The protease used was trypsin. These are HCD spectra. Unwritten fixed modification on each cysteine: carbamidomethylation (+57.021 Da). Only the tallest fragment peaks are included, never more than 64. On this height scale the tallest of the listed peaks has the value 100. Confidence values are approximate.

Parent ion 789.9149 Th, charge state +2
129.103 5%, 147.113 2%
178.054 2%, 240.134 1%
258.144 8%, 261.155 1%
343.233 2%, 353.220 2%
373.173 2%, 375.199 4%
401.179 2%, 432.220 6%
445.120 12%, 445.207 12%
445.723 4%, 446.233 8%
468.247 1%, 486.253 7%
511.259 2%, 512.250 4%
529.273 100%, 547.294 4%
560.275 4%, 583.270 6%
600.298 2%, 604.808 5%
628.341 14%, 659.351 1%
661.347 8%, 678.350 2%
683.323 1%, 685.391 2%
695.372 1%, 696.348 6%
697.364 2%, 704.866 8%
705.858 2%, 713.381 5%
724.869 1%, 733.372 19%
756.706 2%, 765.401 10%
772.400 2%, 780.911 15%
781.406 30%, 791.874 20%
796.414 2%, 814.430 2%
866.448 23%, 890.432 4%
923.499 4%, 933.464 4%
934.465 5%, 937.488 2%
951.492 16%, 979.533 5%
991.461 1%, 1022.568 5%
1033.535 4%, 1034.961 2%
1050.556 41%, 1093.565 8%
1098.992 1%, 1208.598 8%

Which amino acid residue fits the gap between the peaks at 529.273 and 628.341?
The spacing of 99.068 matches valine (V), whose residue mass is 99.068.

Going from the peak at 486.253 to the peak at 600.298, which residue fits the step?
Observed difference: 114.045. Matching residue: asparagine (N). Residue mass: 114.043.

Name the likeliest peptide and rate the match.
1. IGSLDNITHVPGGGNK - 0.99

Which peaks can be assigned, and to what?
129.103  y1-H2O
147.113  y1
240.134  b3-H2O
258.144  b3
261.155  y2
353.220  b4-H2O
373.173  int. GSLD
375.199  y4
432.220  y5
468.247  b5-H2O
486.253  b5
512.250  y6-NH3
529.273  y6
547.294  y11 2+
583.270  b6-NH3
600.298  b6
604.808  y12 2+
628.341  y7
661.347  y13 2+
685.391  a7
695.372  b7-H2O
704.866  y14 2+
713.381  b7
733.372  y15 2+
765.401  y8
780.911  precursor-H2O 2+
781.406  precursor-NH3 2+
796.414  b8-H2O
814.430  b8
866.448  y9
923.499  a9
934.465  b9-NH3
951.492  b9
979.533  y10
1022.568  a10
1033.535  b10-NH3
1050.556  b10
1093.565  y11
1208.598  y12

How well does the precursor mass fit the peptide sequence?
Theoretical m/z 789.9154; mass error -0.6 ppm.

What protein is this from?
Microtubule-associated protein tau (Mapt, P19332), residues 665 to 680; the same sequence is also encoded elsewhere (other genes: 1).

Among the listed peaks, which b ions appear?
b3, b5, b6, b7, b8, b9 and b10.

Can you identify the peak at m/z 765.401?
The signal at m/z 765.401 is annotated y8: the last 8 residues (HVPGGGNK), charge 1+.